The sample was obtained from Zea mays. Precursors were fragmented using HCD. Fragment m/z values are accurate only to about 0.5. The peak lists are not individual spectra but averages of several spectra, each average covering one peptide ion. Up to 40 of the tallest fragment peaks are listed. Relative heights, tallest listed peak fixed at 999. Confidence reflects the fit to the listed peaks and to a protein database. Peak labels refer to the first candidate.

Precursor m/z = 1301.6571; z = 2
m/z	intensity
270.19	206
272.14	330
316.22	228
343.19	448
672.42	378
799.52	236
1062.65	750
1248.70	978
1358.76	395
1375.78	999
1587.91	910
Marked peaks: 1375.78 -> y12, 270.19 -> y2-H2O, 1358.76 -> y12-NH3
Top candidate: LLDVADENM[Oxidation]PLQDAFLLADDVLR, probability 0.60